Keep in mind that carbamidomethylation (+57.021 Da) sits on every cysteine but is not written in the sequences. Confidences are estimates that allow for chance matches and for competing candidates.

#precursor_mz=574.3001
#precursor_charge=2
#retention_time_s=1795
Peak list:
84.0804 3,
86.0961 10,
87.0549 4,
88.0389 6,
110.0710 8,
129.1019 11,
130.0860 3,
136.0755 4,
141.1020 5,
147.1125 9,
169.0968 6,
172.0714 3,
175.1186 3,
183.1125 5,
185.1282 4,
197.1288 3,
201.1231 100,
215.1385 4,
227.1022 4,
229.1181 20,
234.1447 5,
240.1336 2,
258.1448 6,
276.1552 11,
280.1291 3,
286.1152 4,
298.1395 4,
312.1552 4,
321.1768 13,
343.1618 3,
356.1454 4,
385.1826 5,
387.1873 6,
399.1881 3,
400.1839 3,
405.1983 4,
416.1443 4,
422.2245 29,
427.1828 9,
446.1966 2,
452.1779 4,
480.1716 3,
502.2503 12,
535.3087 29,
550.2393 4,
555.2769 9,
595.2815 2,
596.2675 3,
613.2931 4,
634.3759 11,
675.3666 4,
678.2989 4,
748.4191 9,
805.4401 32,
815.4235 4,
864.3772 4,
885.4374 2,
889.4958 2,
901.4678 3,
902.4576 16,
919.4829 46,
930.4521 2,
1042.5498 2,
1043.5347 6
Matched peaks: 147.1125 is y1+; 234.1447 is y2+; 321.1768 is y3+; 422.2245 is y4+; 535.3087 is y5+; 634.3759 is y6+; 748.4191 is y7+; 805.4401 is y8+; 919.4829 is y9+; 229.1181 is b2+; 343.1618 is b3+; 400.1839 is b4+; 613.2931 is b6+; 129.1019 is y1-H2O+; 130.0860 is y1-NH3+; 405.1983 is y4-NH3+; 901.4678 is y9-H2O+; 902.4576 is y9-NH3+; 595.2815 is b6-H2O+; 596.2675 is b6-NH3+; 88.0389 is a1+; 201.1231 is a2+; 172.0714 is int(NG); 197.1288 is int(IT-H2O); 215.1385 is int(IT); 286.1152 is int(NGN); 385.1826 is int(NGNV); 84.0804 is Imm-K-NH3; 86.0961 is Imm-L/I; 87.0549 is Imm-N
Top candidate: DLNGNVITSSK (0.99)
Modifications: none | Chemical formula: C47H82N14O19 | Monoisotopic mass: 1146.5881 Da | Intensity explained: 71% | Cleavages seen: 9 of 10

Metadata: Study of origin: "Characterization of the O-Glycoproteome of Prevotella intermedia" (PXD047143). The sample derives from Prevotella intermedia ATCC 25611 = DSM 20706. The sample: strain: ATCC 25611. Digestion of the proteins employed trypsin. Acquisition instrument: Orbitrap Fusion Lumos.